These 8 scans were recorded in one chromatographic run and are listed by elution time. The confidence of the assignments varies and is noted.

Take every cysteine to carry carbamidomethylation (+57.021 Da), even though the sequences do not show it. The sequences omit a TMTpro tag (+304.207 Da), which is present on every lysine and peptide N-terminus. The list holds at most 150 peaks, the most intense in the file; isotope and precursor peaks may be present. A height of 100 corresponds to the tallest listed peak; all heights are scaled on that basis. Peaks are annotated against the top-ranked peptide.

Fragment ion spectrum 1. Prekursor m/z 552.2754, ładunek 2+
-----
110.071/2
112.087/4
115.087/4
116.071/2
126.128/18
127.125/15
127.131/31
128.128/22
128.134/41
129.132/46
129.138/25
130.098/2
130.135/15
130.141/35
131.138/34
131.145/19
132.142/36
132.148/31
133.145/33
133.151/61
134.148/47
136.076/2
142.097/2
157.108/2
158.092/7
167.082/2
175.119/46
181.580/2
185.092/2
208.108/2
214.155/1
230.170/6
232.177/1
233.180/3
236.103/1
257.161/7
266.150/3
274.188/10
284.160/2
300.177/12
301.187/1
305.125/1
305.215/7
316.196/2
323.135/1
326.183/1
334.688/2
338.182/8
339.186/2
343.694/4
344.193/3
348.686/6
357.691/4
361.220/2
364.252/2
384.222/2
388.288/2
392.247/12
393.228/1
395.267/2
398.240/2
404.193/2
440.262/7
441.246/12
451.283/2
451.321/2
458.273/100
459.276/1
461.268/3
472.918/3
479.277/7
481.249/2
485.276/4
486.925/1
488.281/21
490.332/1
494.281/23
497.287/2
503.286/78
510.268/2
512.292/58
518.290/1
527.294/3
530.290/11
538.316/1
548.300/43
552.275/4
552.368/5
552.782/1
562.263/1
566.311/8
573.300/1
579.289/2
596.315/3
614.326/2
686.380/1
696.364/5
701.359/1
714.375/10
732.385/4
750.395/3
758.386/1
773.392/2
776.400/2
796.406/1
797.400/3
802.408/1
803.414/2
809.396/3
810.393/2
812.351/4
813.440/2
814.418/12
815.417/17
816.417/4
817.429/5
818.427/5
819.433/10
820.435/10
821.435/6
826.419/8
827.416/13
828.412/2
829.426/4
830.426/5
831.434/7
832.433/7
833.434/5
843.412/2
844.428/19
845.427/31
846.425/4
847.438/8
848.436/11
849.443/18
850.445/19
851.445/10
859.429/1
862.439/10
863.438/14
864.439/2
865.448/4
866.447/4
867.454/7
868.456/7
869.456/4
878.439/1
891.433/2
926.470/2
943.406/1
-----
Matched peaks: 112.087 is immonium R-NH3; 126.128 is reporter ion; 127.125 is reporter ion; 127.131 is reporter ion; 128.128 is reporter ion; 128.134 is reporter ion; 129.132 is reporter ion; 129.138 is reporter ion; 130.135 is reporter ion; 130.141 is reporter ion; 131.138 is reporter ion; 131.145 is reporter ion; 132.142 is reporter ion; 132.148 is reporter ion; 133.145 is reporter ion; 133.151 is reporter ion; 134.148 is reporter ion; 157.108 is y1-H2O; 158.092 is y1-NH3; 175.119 is y1; 257.161 is y2-NH3; 266.150 is internal PSV-H2O; 274.188 is y2; 284.160 is internal PSV; 305.215 is cleaved tag; 361.220 is y3; 364.252 is a1; 392.247 is b1; 440.262 is y4-H2O; 441.246 is y4-NH3; 451.283 is a2; 458.273 is y4; 459.276 is y4 isotope; 461.268 is b2-H2O; 479.277 is b2; 503.286 is parent-H3PO4++; 527.294 is y5-H3PO4; 548.300 is b3-H3PO4; 552.275 is parent++; 552.782 is parent++ isotope; 614.326 is y6-H3PO4; 732.385 is b5-H3PO4; 812.351 is b5-H2O
Peptide candidates:
1) SSS[+79.9663]PSVR (prob. 99%)

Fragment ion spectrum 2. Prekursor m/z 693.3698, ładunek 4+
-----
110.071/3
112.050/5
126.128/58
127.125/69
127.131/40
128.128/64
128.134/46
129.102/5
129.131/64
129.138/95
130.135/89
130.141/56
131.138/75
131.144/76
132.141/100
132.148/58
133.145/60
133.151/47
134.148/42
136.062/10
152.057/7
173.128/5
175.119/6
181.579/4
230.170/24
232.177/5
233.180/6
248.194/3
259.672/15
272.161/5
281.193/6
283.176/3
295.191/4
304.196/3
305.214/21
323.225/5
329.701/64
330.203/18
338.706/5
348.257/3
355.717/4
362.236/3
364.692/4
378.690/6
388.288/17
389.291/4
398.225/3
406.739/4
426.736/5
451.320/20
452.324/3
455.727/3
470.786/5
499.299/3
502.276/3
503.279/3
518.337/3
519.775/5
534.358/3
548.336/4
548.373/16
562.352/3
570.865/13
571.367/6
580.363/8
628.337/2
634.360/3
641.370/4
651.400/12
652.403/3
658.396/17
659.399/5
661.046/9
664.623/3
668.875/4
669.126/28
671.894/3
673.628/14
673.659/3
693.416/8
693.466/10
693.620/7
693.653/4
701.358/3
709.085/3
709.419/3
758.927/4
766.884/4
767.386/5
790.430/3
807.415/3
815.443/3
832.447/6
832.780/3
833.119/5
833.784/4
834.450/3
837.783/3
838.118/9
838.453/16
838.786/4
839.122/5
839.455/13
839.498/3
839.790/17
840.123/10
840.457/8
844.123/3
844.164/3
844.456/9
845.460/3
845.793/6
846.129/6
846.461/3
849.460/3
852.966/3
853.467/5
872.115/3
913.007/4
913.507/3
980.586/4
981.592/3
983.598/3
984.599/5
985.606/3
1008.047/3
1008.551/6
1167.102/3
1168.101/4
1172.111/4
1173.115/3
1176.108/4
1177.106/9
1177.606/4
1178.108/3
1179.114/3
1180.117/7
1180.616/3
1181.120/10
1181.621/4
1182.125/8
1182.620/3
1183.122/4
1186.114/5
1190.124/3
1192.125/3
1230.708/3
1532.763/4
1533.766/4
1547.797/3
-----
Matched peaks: 126.128 is reporter ion; 127.125 is reporter ion; 127.131 is reporter ion; 128.128 is reporter ion; 128.134 is reporter ion; 129.131 is reporter ion; 129.138 is reporter ion; 130.135 is reporter ion; 130.141 is reporter ion; 131.138 is reporter ion; 131.144 is reporter ion; 132.141 is reporter ion; 132.148 is reporter ion; 133.145 is reporter ion; 133.151 is reporter ion; 134.148 is reporter ion; 259.672 is b2++; 295.191 is b3++; 305.214 is cleaved tag; 329.701 is b4-H3PO4++; 330.203 is b4-H3PO4++ isotope; 362.236 is b1; 378.690 is b4++; 406.739 is b6-H3PO4++; 451.320 is y1; 452.324 is y1 isotope; 455.727 is b6++; 518.337 is b2; 562.352 is y2-H2O; 570.865 is y5++; 571.367 is y5++ isotope; 580.363 is y2; 651.400 is y3; 652.403 is y3 isotope; 658.396 is b4-H3PO4; 659.399 is b4-H3PO4 isotope; 668.875 is parent-H3PO4++++; 671.894 is y7++; 758.927 is y9++; 766.884 is b14-H3PO4++; 767.386 is b14-H3PO4++ isotope; 844.456 is y11-NH3++; 852.966 is y11++; 853.467 is y11++ isotope; 1008.047 is y15++; 1008.551 is y15++ isotope; 1532.763 is b14-H3PO4; 1533.766 is b14-H3PO4 isotope
Peptide candidates:
1) GRAS[+79.9663]PGGVSTSSSDGKAEK (prob. 99%)

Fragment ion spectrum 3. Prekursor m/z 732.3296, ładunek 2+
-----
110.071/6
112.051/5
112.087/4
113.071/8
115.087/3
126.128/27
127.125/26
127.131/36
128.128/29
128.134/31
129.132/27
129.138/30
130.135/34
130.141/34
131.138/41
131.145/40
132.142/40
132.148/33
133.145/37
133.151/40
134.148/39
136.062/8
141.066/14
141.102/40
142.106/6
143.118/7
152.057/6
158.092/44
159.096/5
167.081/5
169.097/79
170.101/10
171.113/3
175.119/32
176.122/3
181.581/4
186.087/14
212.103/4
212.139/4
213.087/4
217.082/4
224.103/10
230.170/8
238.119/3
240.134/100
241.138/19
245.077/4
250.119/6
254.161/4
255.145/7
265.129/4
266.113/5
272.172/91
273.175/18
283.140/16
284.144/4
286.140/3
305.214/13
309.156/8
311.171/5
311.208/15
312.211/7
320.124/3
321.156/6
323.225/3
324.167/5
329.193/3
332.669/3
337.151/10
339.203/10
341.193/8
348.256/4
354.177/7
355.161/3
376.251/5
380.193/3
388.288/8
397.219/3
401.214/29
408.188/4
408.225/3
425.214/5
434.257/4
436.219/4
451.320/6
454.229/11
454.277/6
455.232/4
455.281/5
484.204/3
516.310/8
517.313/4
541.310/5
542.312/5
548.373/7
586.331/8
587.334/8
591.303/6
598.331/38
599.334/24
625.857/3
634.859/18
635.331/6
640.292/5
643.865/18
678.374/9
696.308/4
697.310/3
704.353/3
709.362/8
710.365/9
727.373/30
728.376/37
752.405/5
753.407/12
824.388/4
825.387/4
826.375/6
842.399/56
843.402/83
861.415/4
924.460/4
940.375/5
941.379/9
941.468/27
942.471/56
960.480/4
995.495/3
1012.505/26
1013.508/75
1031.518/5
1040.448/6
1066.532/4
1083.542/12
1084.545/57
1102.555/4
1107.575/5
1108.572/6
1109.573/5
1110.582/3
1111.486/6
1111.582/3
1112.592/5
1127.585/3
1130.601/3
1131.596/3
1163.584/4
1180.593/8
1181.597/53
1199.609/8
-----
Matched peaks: 112.087 is immonium R-NH3; 126.128 is reporter ion; 127.125 is reporter ion; 127.131 is reporter ion; 128.128 is reporter ion; 128.134 is reporter ion; 129.132 is reporter ion; 129.138 is reporter ion; 130.135 is reporter ion; 130.141 is reporter ion; 131.138 is reporter ion; 131.145 is reporter ion; 132.142 is reporter ion; 132.148 is reporter ion; 133.145 is reporter ion; 133.151 is reporter ion; 134.148 is reporter ion; 158.092 is y1-NH3; 159.096 is y1-NH3 isotope; 175.119 is y1; 176.122 is y1 isotope; 254.161 is y2-H2O; 255.145 is y2-NH3; 272.172 is y2; 273.175 is y2 isotope; 305.214 is cleaved tag; 329.193 is y3; 348.256 is a1; 376.251 is b1
Peptide candidates:
1) AAM[+15.9949]S[+79.9663]ASSEGPR (prob. 35%)
2) AAM[+15.9949]SAS[+79.9663]SEGPR (prob. 30%)
3) AAM[+15.9949]SASS[+79.9663]EGPR (prob. 20%)

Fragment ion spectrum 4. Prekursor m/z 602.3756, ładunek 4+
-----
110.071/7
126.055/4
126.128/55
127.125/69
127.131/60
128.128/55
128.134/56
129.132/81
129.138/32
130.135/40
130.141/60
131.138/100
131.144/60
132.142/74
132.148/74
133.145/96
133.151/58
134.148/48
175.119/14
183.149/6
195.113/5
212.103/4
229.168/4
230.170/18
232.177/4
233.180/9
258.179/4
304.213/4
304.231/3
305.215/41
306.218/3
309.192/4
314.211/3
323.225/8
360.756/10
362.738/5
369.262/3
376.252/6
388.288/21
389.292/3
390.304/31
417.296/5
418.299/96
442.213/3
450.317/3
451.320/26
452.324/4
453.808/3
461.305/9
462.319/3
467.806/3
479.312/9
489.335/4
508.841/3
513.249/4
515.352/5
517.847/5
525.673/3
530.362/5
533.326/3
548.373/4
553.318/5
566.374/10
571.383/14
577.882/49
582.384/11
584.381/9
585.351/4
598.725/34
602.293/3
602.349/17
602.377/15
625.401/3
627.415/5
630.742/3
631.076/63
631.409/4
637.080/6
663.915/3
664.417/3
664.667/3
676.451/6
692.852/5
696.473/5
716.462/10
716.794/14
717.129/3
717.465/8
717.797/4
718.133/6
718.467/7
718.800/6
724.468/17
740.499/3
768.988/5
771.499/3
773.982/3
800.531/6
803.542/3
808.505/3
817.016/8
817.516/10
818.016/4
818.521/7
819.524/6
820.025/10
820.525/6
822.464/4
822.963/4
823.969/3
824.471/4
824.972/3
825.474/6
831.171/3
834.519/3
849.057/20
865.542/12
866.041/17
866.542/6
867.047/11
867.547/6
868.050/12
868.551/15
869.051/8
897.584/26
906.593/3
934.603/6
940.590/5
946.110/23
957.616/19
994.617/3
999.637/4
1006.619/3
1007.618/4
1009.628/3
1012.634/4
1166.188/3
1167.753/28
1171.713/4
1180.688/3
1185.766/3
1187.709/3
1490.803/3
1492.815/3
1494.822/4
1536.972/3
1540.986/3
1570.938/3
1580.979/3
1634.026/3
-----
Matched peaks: 126.128 is reporter ion; 127.125 is reporter ion; 127.131 is reporter ion; 128.128 is reporter ion; 128.134 is reporter ion; 129.132 is reporter ion; 129.138 is reporter ion; 130.135 is reporter ion; 130.141 is reporter ion; 131.138 is reporter ion; 131.144 is reporter ion; 132.142 is reporter ion; 132.148 is reporter ion; 133.145 is reporter ion; 133.151 is reporter ion; 134.148 is reporter ion; 175.119 is y1; 304.213 is y2++; 305.215 is cleaved tag; 306.218 is cleaved tag isotope; 360.756 is y3++; 390.304 is a1; 418.299 is b1; 479.312 is y6-H3PO4++; 515.352 is b2; 571.383 is b5++; 577.882 is parent-H3PO4++++; 584.381 is y8-H3PO4++; 602.377 is parent++++; 627.415 is internal PPK; 676.451 is b7++; 716.462 is b8-NH3++; 724.468 is internal PPPK; 740.499 is internal PKPL; 800.531 is y9-H3PO4++; 803.542 is y4-H3PO4; 849.057 is y10-H3PO4++; 897.584 is y11-H3PO4++; 934.603 is internal PPPKPL; 946.110 is y12-H3PO4++; 957.616 is y6-H3PO4; 1167.753 is y8-H3PO4
Peptide candidates:
1) LPPPKPLPGT[+79.9663]LKR (prob. 99%)

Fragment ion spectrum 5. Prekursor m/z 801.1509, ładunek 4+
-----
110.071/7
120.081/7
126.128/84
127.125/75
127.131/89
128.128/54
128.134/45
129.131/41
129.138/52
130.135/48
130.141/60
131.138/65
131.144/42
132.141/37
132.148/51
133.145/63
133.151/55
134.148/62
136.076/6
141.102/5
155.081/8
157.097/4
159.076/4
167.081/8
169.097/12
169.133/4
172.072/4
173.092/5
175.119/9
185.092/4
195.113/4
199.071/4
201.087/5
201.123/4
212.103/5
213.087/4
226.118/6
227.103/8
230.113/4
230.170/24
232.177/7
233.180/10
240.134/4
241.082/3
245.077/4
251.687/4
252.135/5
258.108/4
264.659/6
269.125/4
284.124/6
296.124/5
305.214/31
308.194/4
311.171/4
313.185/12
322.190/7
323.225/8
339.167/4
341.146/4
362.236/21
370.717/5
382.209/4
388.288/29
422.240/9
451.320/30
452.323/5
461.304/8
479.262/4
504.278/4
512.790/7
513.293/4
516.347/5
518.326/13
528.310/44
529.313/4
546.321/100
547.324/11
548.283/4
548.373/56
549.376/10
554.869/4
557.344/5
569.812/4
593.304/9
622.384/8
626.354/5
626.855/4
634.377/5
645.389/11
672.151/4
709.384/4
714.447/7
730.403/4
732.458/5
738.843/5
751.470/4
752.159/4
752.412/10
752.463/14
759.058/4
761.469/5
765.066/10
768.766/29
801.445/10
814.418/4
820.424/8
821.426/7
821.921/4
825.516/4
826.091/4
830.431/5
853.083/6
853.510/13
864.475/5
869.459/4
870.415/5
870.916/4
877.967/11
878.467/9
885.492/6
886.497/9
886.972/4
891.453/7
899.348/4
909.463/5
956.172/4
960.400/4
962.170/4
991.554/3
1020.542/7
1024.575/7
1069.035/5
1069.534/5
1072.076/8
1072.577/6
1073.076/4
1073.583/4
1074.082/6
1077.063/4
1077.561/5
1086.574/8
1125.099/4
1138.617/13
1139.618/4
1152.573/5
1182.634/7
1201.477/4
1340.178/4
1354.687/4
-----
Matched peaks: 126.128 is reporter ion; 127.125 is reporter ion; 127.131 is reporter ion; 128.128 is reporter ion; 128.134 is reporter ion; 129.131 is reporter ion; 129.138 is reporter ion; 130.135 is reporter ion; 130.141 is reporter ion; 131.138 is reporter ion; 131.144 is reporter ion; 132.141 is reporter ion; 132.148 is reporter ion; 133.145 is reporter ion; 133.151 is reporter ion; 134.148 is reporter ion; 305.214 is cleaved tag; 362.236 is b1; 382.209 is internal PLNG; 422.240 is internal PPLN; 451.320 is y1; 452.323 is y1 isotope; 479.262 is internal PPLNG; 518.326 is a3; 528.310 is b3-H2O; 529.313 is b3-H2O isotope; 546.321 is b3; 547.324 is b3 isotope; 548.373 is y2; 549.376 is y2 isotope; 557.344 is y7-H3PO4++; 593.304 is internal PPLNGN; 714.447 is y4-H2O; 732.458 is y4; 825.516 is a6; 853.510 is b6; 870.415 is y12-H3PO4++; 870.916 is y12-H3PO4++ isotope; 1024.575 is b8; 1069.035 is y16-H3PO4++; 1069.534 is y16-H3PO4++ isotope; 1138.617 is b9; 1139.618 is b9 isotope
Peptide candidates:
1) GPSPPLNGNILSCS[+79.9663]PDRRS[+79.9663]PSPK (prob. 65%)
2) GPSPPLNGNILS[+79.9663]CSPDRRS[+79.9663]PSPK (prob. 20%)
3) GPSPPLNGNILSCS[+79.9663]PDRRSPS[+79.9663]PK (prob. 5%)

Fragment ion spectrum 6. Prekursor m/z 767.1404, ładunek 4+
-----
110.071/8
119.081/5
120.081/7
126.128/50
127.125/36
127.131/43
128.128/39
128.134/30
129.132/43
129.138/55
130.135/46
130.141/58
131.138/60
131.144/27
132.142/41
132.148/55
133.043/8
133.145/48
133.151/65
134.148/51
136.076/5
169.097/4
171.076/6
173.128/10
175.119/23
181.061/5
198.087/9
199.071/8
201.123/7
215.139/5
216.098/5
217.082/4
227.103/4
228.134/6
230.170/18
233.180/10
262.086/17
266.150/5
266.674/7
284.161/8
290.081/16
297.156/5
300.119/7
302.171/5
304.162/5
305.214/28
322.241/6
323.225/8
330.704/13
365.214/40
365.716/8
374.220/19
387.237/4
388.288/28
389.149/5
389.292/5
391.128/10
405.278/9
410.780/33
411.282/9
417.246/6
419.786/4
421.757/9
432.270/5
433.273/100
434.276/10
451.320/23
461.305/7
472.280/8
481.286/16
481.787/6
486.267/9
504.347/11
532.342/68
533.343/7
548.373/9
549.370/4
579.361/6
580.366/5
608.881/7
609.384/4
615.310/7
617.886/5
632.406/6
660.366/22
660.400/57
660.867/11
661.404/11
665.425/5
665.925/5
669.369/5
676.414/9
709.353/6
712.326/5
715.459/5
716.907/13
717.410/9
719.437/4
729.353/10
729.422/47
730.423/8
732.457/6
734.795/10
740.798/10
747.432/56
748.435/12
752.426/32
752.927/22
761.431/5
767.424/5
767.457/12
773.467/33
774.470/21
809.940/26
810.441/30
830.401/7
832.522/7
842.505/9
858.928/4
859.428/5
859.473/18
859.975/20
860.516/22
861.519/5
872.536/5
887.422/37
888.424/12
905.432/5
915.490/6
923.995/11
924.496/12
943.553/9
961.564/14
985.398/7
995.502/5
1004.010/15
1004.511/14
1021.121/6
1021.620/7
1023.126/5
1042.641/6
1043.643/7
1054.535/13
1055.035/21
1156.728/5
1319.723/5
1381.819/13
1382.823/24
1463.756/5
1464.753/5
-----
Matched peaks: 126.128 is reporter ion; 127.125 is reporter ion; 127.131 is reporter ion; 128.128 is reporter ion; 128.134 is reporter ion; 129.132 is reporter ion; 129.138 is reporter ion; 130.135 is reporter ion; 130.141 is reporter ion; 131.138 is reporter ion; 131.144 is reporter ion; 132.142 is reporter ion; 132.148 is reporter ion; 133.043 is immonium C(cam); 133.145 is reporter ion; 133.151 is reporter ion; 134.148 is reporter ion; 173.128 is internal SL-CO; 175.119 is y1; 198.087 is internal QS-H2O; 201.123 is internal SL; 215.139 is internal LT; 216.098 is internal QS; 228.134 is internal VQ; 262.086 is internal TC; 284.161 is internal SLT-H2O; 290.081 is internal CE; 302.171 is internal SLT; 304.162 is y2; 305.214 is cleaved tag; 389.149 is internal CEV; 391.128 is internal TCE; 405.278 is a1; 417.246 is y3; 433.273 is b1; 434.276 is b1 isotope; 486.267 is y4-H3PO4; 504.347 is a2; 532.342 is b2; 533.343 is b2 isotope; 615.310 is y5-H3PO4; 632.406 is a3; 660.366 is y9-H3PO4++; 660.400 is b3; 660.867 is y9-H3PO4++ isotope; 661.404 is b3 isotope; 709.353 is y9++; 716.907 is y10-H3PO4++; 717.410 is y10-H3PO4++ isotope; 719.437 is a4; 729.353 is y6-H3PO4; 729.422 is b4-H2O; 730.423 is b4-H2O isotope; 732.457 is internal DALK; 747.432 is b4; 748.435 is b4 isotope; 752.426 is y11-H3PO4++; 752.927 is y11-H3PO4++ isotope; 809.940 is y12-H3PO4++; 810.441 is y12-H3PO4++ isotope; 830.401 is y7-H3PO4; 832.522 is a5; 842.505 is b5-H2O; 858.928 is y12++; 859.428 is y12++ isotope; 859.473 is y13-H3PO4++; 859.975 is y13-H3PO4++ isotope; 860.516 is b5; 861.519 is b5 isotope; 887.422 is y8-H3PO4; 888.424 is y8-H3PO4 isotope; 923.995 is y14-H3PO4++; 924.496 is y14-H3PO4++ isotope; 943.553 is b6-H2O; 961.564 is b6; 985.398 is y8; 1004.010 is y15-H3PO4++; 1004.511 is y15-H3PO4++ isotope; 1054.535 is y16-H3PO4++; 1055.035 is y16-H3PO4++ isotope; 1319.723 is y9-H3PO4
Peptide candidates:
1) QVQSLTCEVDALKGTNES[+79.9663]LER (prob. 99%)

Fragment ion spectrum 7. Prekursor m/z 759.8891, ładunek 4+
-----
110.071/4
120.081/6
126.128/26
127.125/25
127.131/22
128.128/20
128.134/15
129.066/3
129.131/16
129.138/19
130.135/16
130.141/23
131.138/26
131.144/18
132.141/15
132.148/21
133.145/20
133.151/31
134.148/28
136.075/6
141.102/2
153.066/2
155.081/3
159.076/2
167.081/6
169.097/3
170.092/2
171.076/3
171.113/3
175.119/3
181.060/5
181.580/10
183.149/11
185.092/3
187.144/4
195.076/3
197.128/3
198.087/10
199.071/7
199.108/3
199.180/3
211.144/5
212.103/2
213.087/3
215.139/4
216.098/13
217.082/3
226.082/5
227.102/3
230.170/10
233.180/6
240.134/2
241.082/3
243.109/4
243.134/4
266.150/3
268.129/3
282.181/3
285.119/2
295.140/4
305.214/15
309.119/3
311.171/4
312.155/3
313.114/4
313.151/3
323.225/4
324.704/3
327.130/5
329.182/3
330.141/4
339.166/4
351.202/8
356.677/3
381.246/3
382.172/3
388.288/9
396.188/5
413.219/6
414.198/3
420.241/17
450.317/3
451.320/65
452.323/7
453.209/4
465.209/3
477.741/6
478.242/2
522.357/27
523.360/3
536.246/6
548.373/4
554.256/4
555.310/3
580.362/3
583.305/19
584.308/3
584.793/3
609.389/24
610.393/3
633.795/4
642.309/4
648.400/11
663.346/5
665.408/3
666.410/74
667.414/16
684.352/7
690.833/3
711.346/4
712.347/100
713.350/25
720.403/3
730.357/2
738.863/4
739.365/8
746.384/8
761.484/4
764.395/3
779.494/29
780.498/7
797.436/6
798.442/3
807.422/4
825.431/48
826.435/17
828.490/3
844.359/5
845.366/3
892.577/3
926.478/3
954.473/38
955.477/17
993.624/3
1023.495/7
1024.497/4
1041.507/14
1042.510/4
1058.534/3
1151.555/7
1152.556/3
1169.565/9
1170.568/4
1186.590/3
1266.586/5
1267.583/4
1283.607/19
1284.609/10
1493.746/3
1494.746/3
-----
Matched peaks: 126.128 is reporter ion; 127.125 is reporter ion; 127.131 is reporter ion; 128.128 is reporter ion; 128.134 is reporter ion; 129.131 is reporter ion; 129.138 is reporter ion; 130.135 is reporter ion; 130.141 is reporter ion; 131.138 is reporter ion; 131.144 is reporter ion; 132.141 is reporter ion; 132.148 is reporter ion; 133.145 is reporter ion; 133.151 is reporter ion; 134.148 is reporter ion; 136.075 is immonium Y; 159.076 is internal SA; 171.113 is internal LG; 183.149 is internal PL-CO; 187.144 is internal TL-CO; 197.128 is internal TL-H2O; 198.087 is internal SQ-H2O; 199.071 is internal ES-H2O; 199.108 is internal PT; 211.144 is internal PL; 212.103 is internal NP; 215.139 is internal TL; 216.098 is internal SQ; 217.082 is internal ES; 243.109 is internal QN; 243.134 is internal EI; 282.181 is internal PLA; 295.140 is internal PTN-H2O; 305.214 is cleaved tag; 311.171 is internal NTL-H2O; 313.151 is internal PTN; 324.704 is y4-H2O++; 329.182 is internal NTL; 330.141 is internal SQN; 381.246 is y5-H2O++; 414.198 is internal PTNT; 420.241 is b1; 451.320 is y1; 452.323 is y1 isotope; 522.357 is y2; 523.360 is y2 isotope; 555.310 is a2; 583.305 is b2; 584.308 is b2 isotope; 609.389 is y3; 610.393 is y3 isotope; 648.400 is y4-H2O; 666.410 is y4; 667.414 is y4 isotope; 684.352 is a3; 712.347 is b3; 713.350 is b3 isotope; 779.494 is y5; 780.498 is y5 isotope; 797.436 is a4; 798.442 is a4 isotope; 807.422 is b4-H2O; 825.431 is b4; 826.435 is b4 isotope; 828.490 is y14-H3PO4++; 892.577 is y6; 926.478 is a5; 954.473 is b5; 955.477 is b5 isotope; 993.624 is y7; 1023.495 is b6-H2O; 1024.497 is b6-H2O isotope; 1041.507 is b6; 1042.510 is b6 isotope; 1151.555 is b7-H2O; 1152.556 is b7-H2O isotope; 1169.565 is b7; 1170.568 is b7 isotope; 1266.586 is b8-NH3; 1267.583 is b8-NH3 isotope; 1283.607 is b8; 1284.609 is b8 isotope; 1493.746 is b10; 1494.746 is b10 isotope
Peptide candidates:
1) DYEIESQNPLAS[+79.9663]PTNTLLGSAK (prob. 90%)
2) DYEIESQNPLASPT[+79.9663]NTLLGSAK (prob. 5%)

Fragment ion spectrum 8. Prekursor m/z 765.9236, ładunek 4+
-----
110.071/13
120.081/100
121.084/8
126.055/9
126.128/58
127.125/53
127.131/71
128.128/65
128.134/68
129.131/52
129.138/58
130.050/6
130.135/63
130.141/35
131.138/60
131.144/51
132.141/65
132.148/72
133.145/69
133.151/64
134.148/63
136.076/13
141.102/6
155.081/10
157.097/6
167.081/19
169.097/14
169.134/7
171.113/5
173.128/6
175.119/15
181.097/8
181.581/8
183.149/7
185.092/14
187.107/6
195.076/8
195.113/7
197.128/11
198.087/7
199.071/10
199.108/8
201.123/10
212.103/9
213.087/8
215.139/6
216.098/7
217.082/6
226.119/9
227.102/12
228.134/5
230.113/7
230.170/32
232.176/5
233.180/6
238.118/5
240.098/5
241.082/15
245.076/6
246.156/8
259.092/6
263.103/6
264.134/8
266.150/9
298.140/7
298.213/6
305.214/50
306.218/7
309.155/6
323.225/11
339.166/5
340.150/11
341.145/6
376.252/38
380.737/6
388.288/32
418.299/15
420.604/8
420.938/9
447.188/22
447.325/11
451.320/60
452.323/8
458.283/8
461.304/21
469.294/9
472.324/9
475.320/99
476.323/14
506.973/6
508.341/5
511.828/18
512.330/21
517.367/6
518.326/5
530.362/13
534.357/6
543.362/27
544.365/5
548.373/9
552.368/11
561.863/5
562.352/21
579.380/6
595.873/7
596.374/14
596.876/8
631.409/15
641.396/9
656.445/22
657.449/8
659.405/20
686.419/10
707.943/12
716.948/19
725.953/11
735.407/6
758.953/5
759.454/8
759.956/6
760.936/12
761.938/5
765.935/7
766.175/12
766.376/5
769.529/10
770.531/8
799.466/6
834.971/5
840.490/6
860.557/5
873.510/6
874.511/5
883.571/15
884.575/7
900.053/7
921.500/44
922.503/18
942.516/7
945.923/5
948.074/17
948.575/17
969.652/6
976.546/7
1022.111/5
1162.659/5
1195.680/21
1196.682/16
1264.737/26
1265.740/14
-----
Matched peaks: 120.081 is immonium F; 121.084 is immonium F isotope; 126.128 is reporter ion; 127.125 is reporter ion; 127.131 is reporter ion; 128.128 is reporter ion; 128.134 is reporter ion; 129.131 is reporter ion; 129.138 is reporter ion; 130.135 is reporter ion; 130.141 is reporter ion; 131.138 is reporter ion; 131.144 is reporter ion; 132.141 is reporter ion; 132.148 is reporter ion; 133.145 is reporter ion; 133.151 is reporter ion; 134.148 is reporter ion; 175.119 is y1; 246.156 is y2; 298.213 is internal LLA; 305.214 is cleaved tag; 306.218 is cleaved tag isotope; 376.252 is b1; 447.188 is internal PSFD; 447.325 is a2; 472.324 is y4; 475.320 is b2; 476.323 is b2 isotope; 543.362 is y5; 544.365 is y5 isotope; 631.409 is a4; 641.396 is b4-H2O; 656.445 is y6; 657.449 is y6 isotope; 659.405 is b4; 769.529 is y7; 770.531 is y7 isotope; 799.466 is b9++; 883.571 is y8; 884.575 is y8 isotope; 921.500 is b6; 922.503 is b6 isotope; 948.074 is y15-H3PO4++; 948.575 is y15-H3PO4++ isotope; 976.546 is b13-H3PO4++; 1264.737 is y12-H3PO4; 1265.740 is y12-H3PO4 isotope
Peptide candidates:
1) AVPSFDFPKTPS[+79.9663]SQNLLALLAR (prob. 45%)
2) AVPSFDFPKTPSS[+79.9663]QNLLALLAR (prob. 35%)
3) AVPSFDFPKT[+79.9663]PSSQNLLALLAR (prob. 15%)

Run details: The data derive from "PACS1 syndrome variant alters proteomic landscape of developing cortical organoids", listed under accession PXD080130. Biological source: Homo sapiens. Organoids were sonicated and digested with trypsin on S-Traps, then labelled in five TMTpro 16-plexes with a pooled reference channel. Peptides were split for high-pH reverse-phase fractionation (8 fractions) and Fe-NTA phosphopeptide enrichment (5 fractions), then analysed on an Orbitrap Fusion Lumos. Conditions of this sample: material: cortical organoids. The digest was prepared with trypsin. For these measurements the instrument was Orbitrap Fusion Lumos and fragmentation was done by HCD.